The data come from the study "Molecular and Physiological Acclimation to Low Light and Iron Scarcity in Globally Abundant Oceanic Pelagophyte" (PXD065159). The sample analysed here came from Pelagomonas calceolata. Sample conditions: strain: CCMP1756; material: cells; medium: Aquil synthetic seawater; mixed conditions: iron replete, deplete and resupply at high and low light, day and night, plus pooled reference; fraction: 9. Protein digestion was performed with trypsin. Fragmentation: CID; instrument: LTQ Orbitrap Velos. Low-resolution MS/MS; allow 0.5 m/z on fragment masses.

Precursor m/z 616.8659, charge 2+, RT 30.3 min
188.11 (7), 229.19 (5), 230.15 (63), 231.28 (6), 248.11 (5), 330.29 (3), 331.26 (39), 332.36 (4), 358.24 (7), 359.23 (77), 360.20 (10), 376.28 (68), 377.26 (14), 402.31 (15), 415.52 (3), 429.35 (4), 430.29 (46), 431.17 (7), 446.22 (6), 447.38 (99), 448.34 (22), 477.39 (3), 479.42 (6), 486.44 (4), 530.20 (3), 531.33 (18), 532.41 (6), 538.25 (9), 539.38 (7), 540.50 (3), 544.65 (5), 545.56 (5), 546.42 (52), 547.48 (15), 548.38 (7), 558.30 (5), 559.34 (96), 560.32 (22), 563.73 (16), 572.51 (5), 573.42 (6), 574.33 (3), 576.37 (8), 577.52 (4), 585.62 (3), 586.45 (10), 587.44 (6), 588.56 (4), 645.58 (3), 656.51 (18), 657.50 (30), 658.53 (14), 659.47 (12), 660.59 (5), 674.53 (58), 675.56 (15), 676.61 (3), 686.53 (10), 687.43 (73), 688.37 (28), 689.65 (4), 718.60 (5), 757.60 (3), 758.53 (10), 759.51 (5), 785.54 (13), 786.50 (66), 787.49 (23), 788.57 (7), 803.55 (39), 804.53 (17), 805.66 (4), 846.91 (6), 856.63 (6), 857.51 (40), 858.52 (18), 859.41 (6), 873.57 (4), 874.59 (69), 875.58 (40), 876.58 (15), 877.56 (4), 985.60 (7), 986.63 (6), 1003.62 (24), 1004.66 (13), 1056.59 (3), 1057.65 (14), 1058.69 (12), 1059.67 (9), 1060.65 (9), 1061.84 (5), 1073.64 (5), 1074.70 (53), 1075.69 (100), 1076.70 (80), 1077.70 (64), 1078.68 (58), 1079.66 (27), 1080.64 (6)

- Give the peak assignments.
  331.26 a1
359.23 b1
360.20 b1 13C
376.28 y1
377.26 y1 13C
402.31 a2
430.29 b2
431.17 b2 13C
447.38 y2
448.34 y2 13C
531.33 a3
546.42 y3
547.48 y3 13C
559.34 b3
560.32 b3 13C
656.51 y4-H2O
657.50 y4-NH3
658.53 y4-NH3 13C
674.53 y4
675.56 y4 13C
687.43 b4
688.37 b4 13C
785.54 y5-H2O
786.50 b5
787.49 b5 13C
803.55 y5
804.53 y5 13C
856.63 y6-H2O
857.51 b6
858.52 b6 13C
874.59 y6
875.58 y6 13C

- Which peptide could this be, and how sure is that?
  - (tmt)-EAEQVAK(tmt): firm

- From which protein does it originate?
  Uncharacterized protein (PCAL00307_LOCUS3573, A0A7S4E3F0), residues 43 to 49.

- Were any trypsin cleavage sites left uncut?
  No site was missed.

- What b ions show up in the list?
  b1, b2, b3, b4, b5 and b6.

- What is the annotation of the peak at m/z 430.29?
  m/z 430.29 is due to b2, that is, the first 2 residues (EA), charge 1+.